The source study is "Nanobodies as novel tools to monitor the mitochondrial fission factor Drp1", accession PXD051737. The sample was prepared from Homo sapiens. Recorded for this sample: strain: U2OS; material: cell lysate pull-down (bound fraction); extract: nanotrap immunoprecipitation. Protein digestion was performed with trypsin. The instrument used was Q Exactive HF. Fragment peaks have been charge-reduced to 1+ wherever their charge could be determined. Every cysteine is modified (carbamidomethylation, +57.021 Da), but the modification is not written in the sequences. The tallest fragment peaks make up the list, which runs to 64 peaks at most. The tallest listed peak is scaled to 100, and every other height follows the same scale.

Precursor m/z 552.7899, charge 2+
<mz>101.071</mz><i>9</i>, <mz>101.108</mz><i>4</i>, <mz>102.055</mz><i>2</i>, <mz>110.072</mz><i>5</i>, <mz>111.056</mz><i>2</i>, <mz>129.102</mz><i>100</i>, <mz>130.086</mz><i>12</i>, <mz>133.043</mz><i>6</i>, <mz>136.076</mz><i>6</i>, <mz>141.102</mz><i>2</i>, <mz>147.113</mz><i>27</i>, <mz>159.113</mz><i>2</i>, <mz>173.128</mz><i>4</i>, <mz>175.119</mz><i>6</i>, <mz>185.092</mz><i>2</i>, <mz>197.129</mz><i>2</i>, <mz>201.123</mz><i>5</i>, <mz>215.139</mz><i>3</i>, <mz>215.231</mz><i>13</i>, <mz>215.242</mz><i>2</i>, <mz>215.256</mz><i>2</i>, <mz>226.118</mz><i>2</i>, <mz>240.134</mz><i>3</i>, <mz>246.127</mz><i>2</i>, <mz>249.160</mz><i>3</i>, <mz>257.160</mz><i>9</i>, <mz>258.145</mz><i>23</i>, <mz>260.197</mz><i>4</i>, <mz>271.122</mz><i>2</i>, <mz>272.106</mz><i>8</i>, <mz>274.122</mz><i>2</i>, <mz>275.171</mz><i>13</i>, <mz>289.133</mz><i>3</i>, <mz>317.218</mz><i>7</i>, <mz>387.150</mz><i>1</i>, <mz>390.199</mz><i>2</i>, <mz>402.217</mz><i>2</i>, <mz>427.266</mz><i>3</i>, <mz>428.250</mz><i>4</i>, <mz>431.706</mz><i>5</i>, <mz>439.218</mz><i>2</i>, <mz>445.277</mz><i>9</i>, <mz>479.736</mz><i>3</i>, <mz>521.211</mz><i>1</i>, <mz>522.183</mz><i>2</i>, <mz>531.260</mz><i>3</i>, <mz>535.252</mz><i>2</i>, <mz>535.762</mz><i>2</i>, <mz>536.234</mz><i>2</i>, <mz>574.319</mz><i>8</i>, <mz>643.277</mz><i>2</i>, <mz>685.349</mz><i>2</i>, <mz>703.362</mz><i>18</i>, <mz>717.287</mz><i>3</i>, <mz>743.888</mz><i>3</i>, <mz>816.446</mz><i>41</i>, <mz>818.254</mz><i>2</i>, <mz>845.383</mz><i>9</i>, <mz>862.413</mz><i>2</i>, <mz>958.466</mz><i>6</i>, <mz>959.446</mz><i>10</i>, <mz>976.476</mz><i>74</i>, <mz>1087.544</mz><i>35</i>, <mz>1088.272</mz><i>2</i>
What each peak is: 147.113 (y1) | 260.197 (y2) | 317.218 (y3) | 445.277 (y4) | 574.319 (y5) | 703.362 (y6) | 816.446 (y7) | 976.476 (y8) | 289.133 (b2) | 402.217 (b3) | 531.260 (b4) | 845.383 (b7) | 958.466 (b8) | 479.736 (b8 2+) | 129.102 (y1-H2O) | 130.086 (y1-NH3) | 427.266 (y4-H2O) | 428.250 (y4-NH3) | 685.349 (y6-H2O) | 959.446 (y8-NH3) | 271.122 (b2-H2O) | 272.106 (b2-NH3) | 643.277 (b5-NH3) | 101.108 (a1) | 246.127 (internal CL-CO) | 274.122 (internal CL) | 387.150 (internal EEQ) | 101.071 (immonium Q) | 102.055 (immonium E) | 133.043 (immonium C(cam))
First choice: KCLEEQGLK (99%)
Elemental formula: C46H81N13O16S
Monoisotopic mass: 1103.5645 Da
Backbone bonds with an ion: 8 of 8
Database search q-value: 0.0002
Source protein: CTP synthase 1 (CTPS1, P17812)
Protein positions: 490-498
Taxon: Homo sapiens
Measured neutral mass: 1103.565 Da
Order taken from the database: none